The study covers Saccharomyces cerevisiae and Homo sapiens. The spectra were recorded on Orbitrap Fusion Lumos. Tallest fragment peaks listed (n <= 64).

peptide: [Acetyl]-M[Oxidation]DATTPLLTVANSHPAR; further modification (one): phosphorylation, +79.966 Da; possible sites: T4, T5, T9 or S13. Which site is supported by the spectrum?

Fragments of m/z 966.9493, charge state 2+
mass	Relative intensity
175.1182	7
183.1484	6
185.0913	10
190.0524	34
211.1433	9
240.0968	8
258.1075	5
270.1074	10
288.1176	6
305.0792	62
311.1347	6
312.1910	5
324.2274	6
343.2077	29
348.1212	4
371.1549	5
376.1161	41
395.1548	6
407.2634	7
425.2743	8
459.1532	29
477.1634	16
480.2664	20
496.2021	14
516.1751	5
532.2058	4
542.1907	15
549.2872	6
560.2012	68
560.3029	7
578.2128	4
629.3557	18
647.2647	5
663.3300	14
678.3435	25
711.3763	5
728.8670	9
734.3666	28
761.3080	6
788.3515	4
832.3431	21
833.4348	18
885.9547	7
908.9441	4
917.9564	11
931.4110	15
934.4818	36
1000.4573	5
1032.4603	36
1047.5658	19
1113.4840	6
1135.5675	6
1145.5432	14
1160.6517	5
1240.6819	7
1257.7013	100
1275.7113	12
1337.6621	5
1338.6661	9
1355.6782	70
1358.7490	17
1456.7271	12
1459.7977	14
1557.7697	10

Fits S13, not T9: y6 at 761.3080, y7 at 832.3431 and y8 at 931.4110. S13 accounts for y12++ at 678.3435, y7 at 832.3431 and y9 at 1032.4603, which T5 cannot do. Ion(s) y12++ at 678.3435, y7 at 832.3431 and y9 at 1032.4603: match for S13, no match for T4. The site of modification is S13; the peptide is [Acetyl]-M[Oxidation]DATTPLLTVANS[Phospho]HPAR.

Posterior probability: 0.99
Peak annotations:
- y1, 175.1182
- PL-CO internal, 183.1484
- b1, 190.0524
- PL internal, 211.1433
- DAT-H2O internal, 270.1074
- DAT internal, 288.1176
- b2, 305.0792
- TPL internal, 312.1910
- PLL internal, 324.2274
- y3, 343.2077
- a3, 348.1212
- b3, 376.1161
- TPLL internal, 425.2743
- b4-H2O, 459.1532
- b4, 477.1634
- y4, 480.2664
- y5-H3PO4, 549.2872
- b5-H2O, 560.2012
- b5, 578.2128
- y12-H3PO4++, 629.3557
- y5, 647.2647
- y6-H3PO4, 663.3300
- y12++, 678.3435
- y13++, 728.8670
- y7-H3PO4, 734.3666
- y6, 761.3080
- b7, 788.3515
- y7, 832.3431
- y8-H3PO4, 833.4348
- precursor-H3PO4++, 917.9564
- y8, 931.4110
- y9-H3PO4, 934.4818
- y9, 1032.4603
- y10-H3PO4, 1047.5658
- y10, 1145.5432
- y11-H3PO4, 1160.6517
- y12-H3PO4, 1257.7013
- y12-H2O, 1337.6621
- y12, 1355.6782
- y13-H3PO4, 1358.7490
- y13, 1456.7271
- y14-H3PO4, 1459.7977
- y14, 1557.7697